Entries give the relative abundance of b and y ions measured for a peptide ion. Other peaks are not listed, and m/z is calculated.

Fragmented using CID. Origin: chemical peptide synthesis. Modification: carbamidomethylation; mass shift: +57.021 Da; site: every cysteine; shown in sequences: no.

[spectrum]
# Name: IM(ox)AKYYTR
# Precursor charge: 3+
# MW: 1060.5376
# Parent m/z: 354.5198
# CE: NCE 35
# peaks
175.12=20 = y1 | 220.12=20 = y3^2 | 230.63=20 = b4^2 | 261.13=60 = b2 | 276.17=130 = y2 |
301.65=100 = y4^2 | 312.16=40 = b5^2 | 332.16=50 = b3 | 365.70=30 = y5^2 | 393.70=30 = b6^2 |
401.22=509 = y6^2 | 439.23=150 = y3 | 460.26=30 = b4 | 474.73=999 = y7^2 | 602.29=120 = y4

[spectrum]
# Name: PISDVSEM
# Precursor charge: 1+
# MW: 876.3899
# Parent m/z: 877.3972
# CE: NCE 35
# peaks
298.18=160 = b3 | 366.13=70 = y3 | 413.20=979 = b4 | 465.20=60 = y4 | 512.27=959 = b5 |
580.23=40 = y5 | 599.30=460 = b6 | 667.26=160 = y6 | 728.35=999 = b7 | 780.34=20 = y7

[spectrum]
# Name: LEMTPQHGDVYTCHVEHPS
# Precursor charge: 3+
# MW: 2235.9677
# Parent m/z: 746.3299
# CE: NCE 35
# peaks
235.11=10 = y4^2 | 243.13=70 = b2 | 340.16=20 = y3 | 353.17=10 = y6^2 | 374.17=20 = b3 |
433.18=20 = y7^2 | 469.20=30 = y4 | 475.22=60 = b4 | 483.71=40 = y8^2 | 565.24=50 = y9^2 |
568.27=60 = y5 | 614.77=280 = y10^2 | 636.29=20 = b11^2 | 672.29=20 = y11^2 | 686.81=10 = b12^2 |
700.33=60 = b6 | 705.33=70 = y6 | 766.83=30 = b13^2 | 769.33=140 = y13^2 | 833.36=20 = y14^2 |
835.36=70 = b14^2 | 837.39=30 = b7 | 865.36=80 = y7 | 881.88=999 = y15^2 | 884.89=90 = b15^2 |
932.41=260 = y16^2 | 949.41=150 = b16^2 | 966.41=70 = y8 | 997.93=490 = y17^2 | 1009.44=250 = b9 |
1017.94=749 = b17^2 | 1062.45=50 = y18^2 | 1108.51=40 = b10 | 1129.47=30 = y9 | 1228.54=20 = y10 |
1271.57=20 = b11 | 1400.59=20 = y12

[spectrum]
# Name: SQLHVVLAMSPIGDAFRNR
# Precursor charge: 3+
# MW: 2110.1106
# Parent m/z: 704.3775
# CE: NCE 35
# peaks
216.10=30 = b2 | 223.14=10 = y3^2 | 329.18=20 = b3 | 332.19=50 = y5^2 | 445.26=10 = y3 |
466.24=110 = b4 | 490.27=10 = b9^2 | 523.28=30 = y9^2 | 565.31=170 = b5 | 566.80=30 = y10^2 |
632.32=160 = y11^2 | 663.37=60 = y5 | 664.38=120 = b6 | 667.84=290 = y12^2 | 724.38=320 = y13^2 |
760.40=10 = b15^2 | 773.91=999 = y14^2 | 777.46=60 = b7 | 778.40=40 = y6 | 823.45=669 = y15^2 |
835.42=10 = y7 | 848.50=40 = b8 | 891.98=480 = y16^2 | 911.99=10 = b17^2 | 948.50=280 = y8 |
979.54=20 = b9 | 1066.57=10 = b10 | 1448.76=20 = b14

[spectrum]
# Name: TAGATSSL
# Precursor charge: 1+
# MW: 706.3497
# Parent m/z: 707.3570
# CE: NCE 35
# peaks
219.13=91 = y2 | 230.11=91 = b3 | 301.15=227 = b4 | 306.17=68 = y3 | 402.20=795 = b5 |
407.21=590 = y4 | 478.25=182 = y5 | 489.23=659 = b6 | 535.27=999 = y6 | 576.26=863 = b7 |
606.31=68 = y7

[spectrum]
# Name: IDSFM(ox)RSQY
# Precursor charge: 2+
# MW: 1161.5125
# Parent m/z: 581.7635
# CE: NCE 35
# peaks
182.08=60 = y1 | 229.12=120 = b2 | 310.14=40 = y2 | 316.15=40 = b3 | 383.68=20 = b6^2 |
397.17=30 = y3 | 424.19=30 = y6^2 | 427.20=90 = b7^2 | 463.22=20 = b4 | 467.71=170 = y7^2 |
491.23=999 = b8^2 | 525.22=50 = y8^2 | 553.27=150 = y4 | 610.25=40 = b5 | 700.31=190 = y5 |
766.36=100 = b6 | 847.38=100 = y6 | 853.39=150 = b7 | 934.41=330 = y7 | 981.45=170 = b8 |
1049.44=100 = y8

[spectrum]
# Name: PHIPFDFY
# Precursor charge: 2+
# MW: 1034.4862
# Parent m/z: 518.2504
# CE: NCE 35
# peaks
182.08=370 = y1 | 235.12=460 = b2 | 329.15=370 = y2 | 348.20=290 = b3 | 354.18=50 = b6^2 |
427.71=350 = b7^2 | 444.18=40 = y3 | 445.26=30 = b4 | 591.24=30 = y4 | 592.32=120 = b5 |
688.30=539 = y5 | 707.35=509 = b6 | 801.38=30 = y6 | 854.42=999 = b7

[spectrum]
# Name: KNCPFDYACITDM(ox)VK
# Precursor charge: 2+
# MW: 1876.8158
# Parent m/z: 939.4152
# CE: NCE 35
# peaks
393.22=136 = y3 | 403.18=91 = b3 | 508.24=45 = y4 | 609.29=182 = y5 | 647.30=45 = b5 |
722.38=91 = y6 | 738.33=136 = y12^2 | 762.32=772 = b6 | 816.83=45 = b13^2 | 818.35=227 = y13^2 |
866.36=91 = b14^2 | 875.37=318 = y14^2 | 882.41=272 = y7 | 925.39=136 = b7 | 953.44=227 = y8 |
996.42=136 = b8 | 1116.51=999 = y9 | 1156.46=91 = b9 | 1231.53=182 = y10 | 1269.54=227 = b10 |
1370.59=91 = b11 | 1378.60=45 = y11 | 1475.65=726 = y12 | 1485.61=363 = b12 | 1635.69=182 = y13 |
1731.72=45 = b14 | 1749.73=91 = y14

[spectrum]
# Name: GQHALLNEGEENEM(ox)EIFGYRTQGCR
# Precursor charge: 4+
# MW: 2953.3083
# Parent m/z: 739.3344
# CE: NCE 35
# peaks
260.62=10 = y4^2 | 310.68=10 = b6^2 | 323.15=20 = b3 | 367.70=50 = b7^2 | 389.19=120 = y6^2 |
392.17=10 = y3 | 394.18=50 = b4 | 432.22=100 = b8^2 | 460.73=90 = b9^2 | 462.89=20 = y11^3 |
470.72=60 = y7^2 | 499.24=420 = y8^2 | 507.27=160 = b5 | 511.90=80 = y12^3 | 520.23=20 = y4 |
525.25=160 = b10^2 | 554.92=50 = y13^3 | 572.77=759 = y9^2 | 589.78=240 = b11^2 | 592.93=240 = y14^3 |
620.35=280 = b6 | 621.28=180 = y5 | 629.31=430 = y10^2 | 635.95=190 = y15^3 | 646.80=100 = b12^2 |
678.96=80 = y16^3 | 693.83=490 = y11^2 | 697.97=290 = y17^3 | 711.32=300 = b13^2 | 767.35=849 = y12^2 |
777.38=50 = y6 | 779.00=130 = y19^3 | 784.84=50 = b14^2 | 812.37=50 = b21^3 | 816.69=80 = y20^3 |
831.87=519 = y13^2 | 849.36=60 = b15^2 | 854.38=30 = y21^3 | 855.06=50 = b22^3 | 863.44=270 = b8 |
874.06=50 = b23^3 | 878.06=40 = y22^3 | 888.89=999 = y14^2 | 905.90=90 = b16^2 | 920.46=120 = b9 |
923.75=50 = y23^3 | 927.41=40 = b24^3 | 940.44=20 = y7 | 953.41=669 = y15^2 | 966.44=50 = y24^3 |
979.43=100 = b17^2 | 1007.94=30 = b18^2 | 1017.94=190 = y16^2 | 1046.45=420 = y17^2 | 1049.50=200 = b10 |
1089.48=30 = b19^2 | 1110.97=80 = y18^2 | 1167.53=20 = b20^2 | 1178.54=70 = b11 | 1292.59=10 = b12 |
1421.63=10 = b13

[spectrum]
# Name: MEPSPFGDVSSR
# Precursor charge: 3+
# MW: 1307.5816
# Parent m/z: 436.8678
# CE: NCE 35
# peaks
175.12=25 = y1 | 224.63=75 = y4^2 | 261.09=87 = b2 | 262.15=25 = y2 | 282.14=62 = y5^2 |
310.65=125 = y6^2 | 349.18=999 = y3 | 358.14=25 = b3 | 445.18=75 = b4 | 448.25=187 = y4 |
524.76=237 = y10^2 | 542.23=287 = b5 | 563.28=75 = y5 | 589.28=25 = y11^2 | 620.30=137 = y6 |
689.30=137 = b6 | 746.32=62 = b7 | 861.34=287 = b8

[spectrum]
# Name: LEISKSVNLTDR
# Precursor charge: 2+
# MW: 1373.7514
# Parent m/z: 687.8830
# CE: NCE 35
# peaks
243.13=170 = b2 | 290.15=20 = y2 | 329.69=50 = b6^2 | 356.22=50 = b3 | 391.19=70 = y3 |
443.25=80 = b4 | 466.76=100 = y8^2 | 504.28=60 = y4 | 510.28=200 = y9^2 | 566.82=699 = y10^2 |
571.34=70 = b5 | 618.32=220 = y5 | 631.34=130 = y11^2 | 658.38=80 = b6 | 717.39=230 = y6 |
757.45=40 = b7 | 804.42=999 = y7 | 871.49=30 = b8 | 932.52=250 = y8 | 984.57=40 = b9 |
1019.55=380 = y9 | 1132.63=100 = y10 | 1200.65=90 = b11

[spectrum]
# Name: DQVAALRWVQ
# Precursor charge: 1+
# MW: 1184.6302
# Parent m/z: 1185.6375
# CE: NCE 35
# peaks
485.24=10 = b5 | 598.32=10 = b6 | 754.42=80 = b7 | 772.45=20 = y6 | 843.48=10 = y7 |
940.50=50 = b8 | 942.55=40 = y8 | 1039.57=170 = b9 | 1070.61=999 = y9